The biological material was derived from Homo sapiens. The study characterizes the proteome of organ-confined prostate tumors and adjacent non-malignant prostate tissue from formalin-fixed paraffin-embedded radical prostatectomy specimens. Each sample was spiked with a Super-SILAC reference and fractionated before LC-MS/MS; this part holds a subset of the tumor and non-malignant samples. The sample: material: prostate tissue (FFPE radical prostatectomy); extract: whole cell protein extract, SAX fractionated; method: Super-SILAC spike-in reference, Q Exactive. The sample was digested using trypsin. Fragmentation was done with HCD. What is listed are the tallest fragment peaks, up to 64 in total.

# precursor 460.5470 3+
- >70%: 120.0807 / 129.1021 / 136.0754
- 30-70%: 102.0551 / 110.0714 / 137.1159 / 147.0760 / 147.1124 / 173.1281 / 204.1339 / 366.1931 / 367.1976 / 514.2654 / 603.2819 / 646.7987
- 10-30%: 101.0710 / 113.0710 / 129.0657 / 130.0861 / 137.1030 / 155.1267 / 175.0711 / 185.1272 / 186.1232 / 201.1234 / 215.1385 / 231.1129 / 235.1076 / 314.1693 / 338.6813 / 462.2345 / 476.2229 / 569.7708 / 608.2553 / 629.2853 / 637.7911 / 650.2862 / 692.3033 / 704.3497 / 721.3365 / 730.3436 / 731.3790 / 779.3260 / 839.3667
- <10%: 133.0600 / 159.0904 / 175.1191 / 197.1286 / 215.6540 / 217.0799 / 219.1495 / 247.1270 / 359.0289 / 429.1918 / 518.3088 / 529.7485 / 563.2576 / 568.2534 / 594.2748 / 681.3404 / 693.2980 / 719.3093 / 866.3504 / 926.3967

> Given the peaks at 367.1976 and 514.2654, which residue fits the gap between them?
The distance between the peaks is 147.0678, which fits the residue mass of phenylalanine (F), 147.0684.

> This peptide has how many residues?
12 residues long.

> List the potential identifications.
SSFRGDTN(+0.98)FYGK [confident]

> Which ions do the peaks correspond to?
120.0807 is imm. F | 129.1021 is y1-H2O | 130.0861 is y1-NH3 | 136.0754 is imm. Y | 147.0760 is a2 | 147.1124 is y1 | 175.0711 is b2 | 186.1232 is y2-H2O | 204.1339 is y2 | 217.0799 is DT internal | 231.1129 is b4-NH3²⁺ | 235.1076 is SF internal | 367.1976 is y3 | 476.2229 is FRGD internal | 514.2654 is y4 | 529.7485 is y9²⁺ | 594.2748 is y10-H2O²⁺ | 603.2819 is y10²⁺ | 608.2553 is b11-H2O²⁺ | 637.7911 is y11-H2O²⁺ | 646.7987 is y11²⁺ | 650.2862 is b6 | 730.3436 is y6

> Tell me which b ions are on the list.
b2 and b6.

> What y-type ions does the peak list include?
y1, y2, y3, y4, y6, y9, y10 and y11.

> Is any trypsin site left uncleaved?
1 missed, following R4.